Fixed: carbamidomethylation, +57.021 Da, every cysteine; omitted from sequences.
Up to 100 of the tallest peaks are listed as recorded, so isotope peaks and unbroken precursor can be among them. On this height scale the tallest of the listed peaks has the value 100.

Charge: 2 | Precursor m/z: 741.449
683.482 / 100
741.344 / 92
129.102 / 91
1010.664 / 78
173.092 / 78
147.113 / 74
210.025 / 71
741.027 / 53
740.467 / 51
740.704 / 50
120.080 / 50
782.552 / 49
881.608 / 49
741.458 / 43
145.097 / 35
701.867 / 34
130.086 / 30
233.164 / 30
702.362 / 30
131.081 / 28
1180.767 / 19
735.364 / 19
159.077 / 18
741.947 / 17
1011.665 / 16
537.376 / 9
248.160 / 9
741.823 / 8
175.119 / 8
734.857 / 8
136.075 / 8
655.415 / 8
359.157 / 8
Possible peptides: {"TAEGLEVVPLKVVK": "99%"}
Modified residues: none
Share of listed intensity explained: 51%
Bonds covered: 8 of 13
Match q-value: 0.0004
Protein match: Saccharopine dehydrogenase (PP_2928, Q88IS1)
Position in protein: 285-298
Taxon: Pseudomonas putida
Peak assignments: y1-H2O 129.102 | y1-NH3 130.086 | a2 145.097 | y1 147.113 | b2 173.092 | b4 359.157 | internal-PLKVV 537.376 | y12^2 655.415 | y6 683.482 | y7 782.552 | y8 881.608 | y9 1010.664 | y9 isotope 1011.665 | y11 1180.767

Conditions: The specimen is from Pseudomonas putida KT2440. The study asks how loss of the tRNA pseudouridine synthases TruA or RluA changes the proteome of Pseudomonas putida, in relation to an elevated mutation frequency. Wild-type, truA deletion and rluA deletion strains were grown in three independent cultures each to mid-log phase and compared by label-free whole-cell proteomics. Sample conditions: strain: PaW85 (KT2440 isogenic); material: whole cells; genotype: rluA deletion; medium: M9 glucose + casamino acids; time: mid-log phase. The enzyme used for digestion was trypsin. Instrument used: LTQ Orbitrap XL.